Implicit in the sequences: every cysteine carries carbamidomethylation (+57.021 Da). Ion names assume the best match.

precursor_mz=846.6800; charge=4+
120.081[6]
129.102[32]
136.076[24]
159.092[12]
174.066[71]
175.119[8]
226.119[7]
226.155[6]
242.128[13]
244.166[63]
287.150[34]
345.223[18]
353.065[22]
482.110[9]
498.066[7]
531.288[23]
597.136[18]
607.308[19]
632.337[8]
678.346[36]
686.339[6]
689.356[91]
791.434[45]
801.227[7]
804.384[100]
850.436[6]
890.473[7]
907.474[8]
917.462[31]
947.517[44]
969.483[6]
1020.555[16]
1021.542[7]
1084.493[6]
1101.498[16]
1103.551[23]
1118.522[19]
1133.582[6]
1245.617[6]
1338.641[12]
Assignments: 175.12 -> y1; 345.22 -> y3; 531.29 -> y5; 632.34 -> y6; 689.36 -> y7; 804.38 -> y8; 917.46 -> y9; 1103.55 -> y10; 907.47 -> b8; 1020.56 -> b9; 226.12 -> internal PQ; 136.08 -> immonium Y; 159.09 -> immonium W
Leading candidate: GIKQVYMSLPQGEKVQAM[Oxidation]YIWIDGTGEGLR (probable, 90%)
Molecular formula: C151H239N39O45S2; Calculated mass: 3382.7054 Da; Error: -4.3 ppm; Backbone bonds with an ion: 10 of 29; Measured neutral mass: 3382.691 Da

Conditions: Sample origin: Homo sapiens. Protein cleavage by trypsin. Fragmentation by HCD.